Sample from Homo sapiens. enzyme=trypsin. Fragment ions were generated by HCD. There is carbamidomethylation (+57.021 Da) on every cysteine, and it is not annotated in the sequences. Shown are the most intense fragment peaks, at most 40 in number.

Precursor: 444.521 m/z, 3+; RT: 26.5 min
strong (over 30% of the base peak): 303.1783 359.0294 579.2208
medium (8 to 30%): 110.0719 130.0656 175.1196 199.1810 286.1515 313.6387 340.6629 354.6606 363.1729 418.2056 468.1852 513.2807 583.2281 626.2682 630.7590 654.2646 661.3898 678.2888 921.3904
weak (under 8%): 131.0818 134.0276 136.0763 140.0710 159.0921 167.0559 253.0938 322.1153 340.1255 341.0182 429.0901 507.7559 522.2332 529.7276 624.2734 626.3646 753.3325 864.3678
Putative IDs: {"ASDHGWVCDQ(deam)R": "99%"}
Modified residues: deamidation on Q10
Elemental formula: C54H78N18O20S
Calculated monoisotopic mass: 1330.5360 Da
Protein match: rRNA methyltransferase 3, mitochondrial (MRM3, Q9HC36)
Position in protein: 302-312
Taxon: Homo sapiens
Observed mass: 1330.541 Da
Fragment annotation: 175.1196 is y1 | 579.2208 is y4 | 678.2888 is y5 | 864.3678 is y6 | 921.3904 is y7 | 529.7276 is y8 2+ | 630.7590 is y10 2+ | 468.1852 is b5 | 654.2646 is b6 | 753.3325 is b7 | 286.1515 is y2-H2O | 131.0818 is a2 | 626.2682 is a6 | 322.1153 is internal SDH-H2O | 340.1255 is internal SDH | 110.0719 is immonium H | 159.0921 is immonium W